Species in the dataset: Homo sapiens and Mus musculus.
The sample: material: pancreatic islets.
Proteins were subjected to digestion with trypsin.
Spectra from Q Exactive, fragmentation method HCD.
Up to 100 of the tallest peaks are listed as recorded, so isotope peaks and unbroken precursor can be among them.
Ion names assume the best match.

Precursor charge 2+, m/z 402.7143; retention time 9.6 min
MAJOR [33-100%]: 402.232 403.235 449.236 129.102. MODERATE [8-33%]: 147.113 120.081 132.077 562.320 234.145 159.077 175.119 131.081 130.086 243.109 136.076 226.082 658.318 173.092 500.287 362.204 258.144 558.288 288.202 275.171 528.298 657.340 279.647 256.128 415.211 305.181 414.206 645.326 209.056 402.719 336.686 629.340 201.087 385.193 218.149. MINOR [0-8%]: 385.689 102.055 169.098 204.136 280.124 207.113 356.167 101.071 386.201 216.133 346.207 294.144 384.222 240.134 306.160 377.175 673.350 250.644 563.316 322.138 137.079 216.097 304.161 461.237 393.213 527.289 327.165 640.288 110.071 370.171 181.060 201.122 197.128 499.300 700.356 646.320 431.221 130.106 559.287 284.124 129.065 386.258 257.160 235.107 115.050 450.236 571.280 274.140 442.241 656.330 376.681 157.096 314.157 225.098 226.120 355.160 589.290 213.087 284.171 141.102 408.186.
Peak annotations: 147.11 y1, 275.17 y2, 362.20 y3, 449.24 y4, 562.32 y5, 243.11 b2, 658.32 b6, 129.10 y1-H2O, 130.09 y1-NH3, 257.16 y2-H2O, 258.14 y2-NH3, 431.22 y4-H2O, 673.35 y6-NH3, 336.69 y6-H2O++, 225.10 b2-H2O, 226.08 b2-NH3, 101.07 Q immonium, 130.11 y1-H2O iso1, 450.24 y4 iso1
Top hit: NQLSSQK
Chance of being right: 95%
Monoisotopic mass: 803.4137 Da; Error: +0.4 ppm; Backbone bonds with an ion: 5 of 6; Neutral mass: 803.414 Da; Order not shown by the fragments: N1-Q2